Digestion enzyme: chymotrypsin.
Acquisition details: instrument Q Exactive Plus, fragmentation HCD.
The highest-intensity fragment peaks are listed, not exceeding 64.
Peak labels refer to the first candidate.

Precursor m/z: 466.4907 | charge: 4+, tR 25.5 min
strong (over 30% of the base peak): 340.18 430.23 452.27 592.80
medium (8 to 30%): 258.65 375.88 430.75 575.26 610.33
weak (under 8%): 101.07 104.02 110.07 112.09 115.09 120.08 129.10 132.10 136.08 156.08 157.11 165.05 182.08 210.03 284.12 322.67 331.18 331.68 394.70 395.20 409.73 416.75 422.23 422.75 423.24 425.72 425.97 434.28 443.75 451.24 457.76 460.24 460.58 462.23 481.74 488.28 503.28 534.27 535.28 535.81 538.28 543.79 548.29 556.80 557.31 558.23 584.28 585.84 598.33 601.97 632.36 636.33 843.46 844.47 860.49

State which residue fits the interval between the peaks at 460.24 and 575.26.
It works out to 115.02, which fits aspartate (D) (residue mass 115.03).

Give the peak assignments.
y1 at 182.08 | y3 at 395.20 | y5++ at 340.18 | y8++ at 481.74 | y9++ at 538.28 | y11+++ at 430.23 | b4 at 460.24 | b5 at 575.26 | b7++ at 394.70 | b8++ at 451.24 | b10++ at 535.28 | b11++ at 592.80 | y5-NH3++ at 331.68 | y11-NH3++ at 636.33 | b5-NH3 at 558.23 | b11-NH3++ at 584.28 | prec-NH3++++ at 462.23 | int. PAD at 284.12 | imm Q at 101.07 | imm R-NH3 at 112.09 | imm Y at 136.08

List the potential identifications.
RMTADGRLPADQRRGY (confident)